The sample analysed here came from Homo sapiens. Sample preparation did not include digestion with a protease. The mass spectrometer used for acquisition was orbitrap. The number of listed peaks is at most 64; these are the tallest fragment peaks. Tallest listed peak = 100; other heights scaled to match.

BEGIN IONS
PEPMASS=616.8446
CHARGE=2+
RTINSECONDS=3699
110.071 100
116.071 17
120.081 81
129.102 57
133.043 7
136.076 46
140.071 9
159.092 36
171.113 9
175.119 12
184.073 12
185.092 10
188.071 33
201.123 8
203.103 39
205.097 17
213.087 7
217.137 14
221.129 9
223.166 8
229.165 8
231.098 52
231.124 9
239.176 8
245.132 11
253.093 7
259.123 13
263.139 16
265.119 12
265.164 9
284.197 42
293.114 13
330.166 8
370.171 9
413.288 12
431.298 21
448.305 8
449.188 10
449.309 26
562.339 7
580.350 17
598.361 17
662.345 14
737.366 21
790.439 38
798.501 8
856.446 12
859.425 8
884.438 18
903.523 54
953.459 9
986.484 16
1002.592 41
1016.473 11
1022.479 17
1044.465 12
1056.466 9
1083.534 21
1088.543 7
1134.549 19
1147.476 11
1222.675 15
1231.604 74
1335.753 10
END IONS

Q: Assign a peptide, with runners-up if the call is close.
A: TEVLKRLGMW
Match confidence: 99%
Competing matches: none

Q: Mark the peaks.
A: 205.097 -> y1 +W; 662.345 -> y5; 790.439 -> y6 +K; 903.523 -> y7 +L; 1002.592 -> y8 +V; 231.098 -> b2 +TE; 330.166 -> b3 +V; 213.087 -> b2-18; 203.103 -> a2; 159.092 -> immonium W

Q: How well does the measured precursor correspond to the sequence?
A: We calculate m/z 616.8446, so the error is -0.1 ppm.